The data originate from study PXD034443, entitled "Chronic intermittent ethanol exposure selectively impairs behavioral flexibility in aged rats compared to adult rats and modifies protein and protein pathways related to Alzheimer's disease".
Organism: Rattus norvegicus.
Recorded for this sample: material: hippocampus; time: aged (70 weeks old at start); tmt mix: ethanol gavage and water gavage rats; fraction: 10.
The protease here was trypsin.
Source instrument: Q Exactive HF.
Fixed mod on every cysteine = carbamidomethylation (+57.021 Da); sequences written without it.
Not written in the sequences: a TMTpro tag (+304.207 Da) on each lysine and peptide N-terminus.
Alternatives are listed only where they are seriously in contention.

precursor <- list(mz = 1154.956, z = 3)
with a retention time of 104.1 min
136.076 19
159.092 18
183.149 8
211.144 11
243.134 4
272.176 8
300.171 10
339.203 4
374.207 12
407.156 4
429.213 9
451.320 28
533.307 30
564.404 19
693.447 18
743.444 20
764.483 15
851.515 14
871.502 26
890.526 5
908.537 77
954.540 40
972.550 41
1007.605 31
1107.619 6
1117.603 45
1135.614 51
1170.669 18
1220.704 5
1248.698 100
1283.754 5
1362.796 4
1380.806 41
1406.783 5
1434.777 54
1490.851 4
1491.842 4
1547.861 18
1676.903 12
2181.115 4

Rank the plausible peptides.
PMPLQTYIWLEYDQPLYVGSAELK [high, 99%]

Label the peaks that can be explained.
451.320 = y1; 564.404 = y2; 693.447 = y3; 764.483 = y4; 851.515 = y5; 908.537 = y6; 1007.605 = y7; 1170.669 = y8; 1283.754 = y9; 1380.806 = y10; 533.307 = b2; 743.444 = b4; 871.502 = b5; 972.550 = b6; 1135.614 = b7; 1248.698 = b8; 1434.777 = b9; 1547.861 = b10; 1676.903 = b11; 890.526 = y6-H2O; 1362.796 = y10-H2O; 1490.851 = y11-H2O; 1491.842 = y11-NH3; 954.540 = b6-H2O; 1117.603 = b7-H2O; 1107.619 = a7; 1220.704 = a8; 1406.783 = a9; 183.149 = int. PL-CO; 211.144 = int. PL; 243.134 = int. LE; 272.176 = int. IW-CO; 300.171 = int. IW; 339.203 = int. PLQ; 374.207 = int. PLY; 407.156 = int. YDQ; 429.213 = int. WLE; 136.076 = Imm-Y; 159.092 = Imm-W